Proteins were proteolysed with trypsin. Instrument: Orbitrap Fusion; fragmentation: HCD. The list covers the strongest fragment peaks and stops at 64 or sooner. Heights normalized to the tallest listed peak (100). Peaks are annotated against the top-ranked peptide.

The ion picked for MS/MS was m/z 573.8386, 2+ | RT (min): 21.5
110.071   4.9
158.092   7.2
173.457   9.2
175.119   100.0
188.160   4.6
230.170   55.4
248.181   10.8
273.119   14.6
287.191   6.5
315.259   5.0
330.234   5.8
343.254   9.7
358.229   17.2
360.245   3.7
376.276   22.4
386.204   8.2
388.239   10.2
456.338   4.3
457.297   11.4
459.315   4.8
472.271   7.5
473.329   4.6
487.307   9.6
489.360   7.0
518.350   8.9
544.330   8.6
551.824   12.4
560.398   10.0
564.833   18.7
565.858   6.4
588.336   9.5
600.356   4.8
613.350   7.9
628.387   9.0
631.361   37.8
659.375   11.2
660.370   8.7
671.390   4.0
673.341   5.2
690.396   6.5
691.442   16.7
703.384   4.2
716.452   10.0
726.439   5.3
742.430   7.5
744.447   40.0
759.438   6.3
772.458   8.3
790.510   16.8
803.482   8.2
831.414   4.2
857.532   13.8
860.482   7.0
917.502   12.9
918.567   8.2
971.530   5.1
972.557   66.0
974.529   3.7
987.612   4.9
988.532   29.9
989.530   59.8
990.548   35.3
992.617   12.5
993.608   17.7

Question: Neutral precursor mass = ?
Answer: It is 1145.663 Da, since (m/z − 1.00728) × 2 gives that value.

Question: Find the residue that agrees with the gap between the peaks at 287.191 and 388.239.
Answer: The interval measures 101.048 and matches threonine (T), residue mass 101.048.

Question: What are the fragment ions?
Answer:
* 175.119 = y1
* 660.370 = y6
* 759.438 = y7
* 860.482 = y8
* 287.191 = b1
* 388.239 = b2
* 487.307 = b3
* 544.330 = b4
* 631.361 = b5
* 744.447 = b6
* 857.532 = b7
* 972.557 = b8
* 158.092 = y1-NH3
* 273.119 = y2-NH3
* 386.204 = y3-NH3
* 613.350 = b5-H2O
* 726.439 = b6-H2O
* 360.245 = a2
* 459.315 = a3
* 716.452 = a6
* 564.833 = p-H2O^2
* 230.170 = cleaved tag

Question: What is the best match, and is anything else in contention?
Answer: {"[TMT6plex]-GTVGSILDR": "almost certain, 99%"}

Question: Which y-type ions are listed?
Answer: y1, y6, y7 and y8.

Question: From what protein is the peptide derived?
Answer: ATP-binding cassette sub-family E member 1 (ABCE1, P61221), residues 182 to 190.

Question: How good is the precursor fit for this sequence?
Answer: Referenced to the computed m/z of 573.8376, the error is +1.7 ppm.

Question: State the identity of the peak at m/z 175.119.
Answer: mz=175.119; ion=y1; description=the last residue (R), charge 1+